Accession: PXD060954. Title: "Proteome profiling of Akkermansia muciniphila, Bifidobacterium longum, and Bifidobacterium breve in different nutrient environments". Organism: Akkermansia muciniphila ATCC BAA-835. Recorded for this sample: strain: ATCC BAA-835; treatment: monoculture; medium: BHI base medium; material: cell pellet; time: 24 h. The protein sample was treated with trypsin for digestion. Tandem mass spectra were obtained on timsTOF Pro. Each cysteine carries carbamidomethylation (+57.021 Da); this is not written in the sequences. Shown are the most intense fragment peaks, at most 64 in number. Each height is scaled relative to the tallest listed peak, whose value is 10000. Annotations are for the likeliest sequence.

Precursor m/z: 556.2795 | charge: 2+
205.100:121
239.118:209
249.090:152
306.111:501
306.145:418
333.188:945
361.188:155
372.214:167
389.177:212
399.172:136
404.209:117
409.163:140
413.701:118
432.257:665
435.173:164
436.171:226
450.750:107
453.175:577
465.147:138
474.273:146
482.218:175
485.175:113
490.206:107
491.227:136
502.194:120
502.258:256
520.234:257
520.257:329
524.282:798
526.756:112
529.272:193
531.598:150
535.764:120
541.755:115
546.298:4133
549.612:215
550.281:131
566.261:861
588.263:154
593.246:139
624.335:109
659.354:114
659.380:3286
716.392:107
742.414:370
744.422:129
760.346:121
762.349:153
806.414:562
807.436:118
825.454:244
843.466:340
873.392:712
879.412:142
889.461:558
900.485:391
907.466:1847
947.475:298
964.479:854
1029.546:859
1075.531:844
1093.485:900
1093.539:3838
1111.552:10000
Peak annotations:
b2 205.100
int. GTM(ox) 306.111
b3 306.145
y3 333.188
y4 432.257
b4-H2O 435.173
b4 453.175
parent-CH4SO++ 524.282
y5-NH3 529.272
y5 546.298
b5 566.261
y6 659.380
y7-CH4SO 742.414
b7-NH3 762.349
y7 806.414
y8-CH4SO 843.466
y8-H2O 889.461
y9-CH4SO 900.485
y8 907.466
y9-NH3 947.475
y9 964.479
parent 1111.552
Likeliest peptide: FGTM(ox)INVTGR
Match confidence: confident
Other candidates: n/a
Mods: oxidation on M4 | Chemical formula: C47H78N14O15S | Calculated monoisotopic mass: 1110.5492 Da | Mass error: -4.3 ppm | Intensity explained: 69% | Bond coverage: 7 of 9 | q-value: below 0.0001 | From protein: Ferredoxin (Amuc_1611, B2ULY7) | Species: Akkermansia muciniphila | Precursor neutral mass: 1110.544 Da | Order not fixed by the main ion series: T8-R10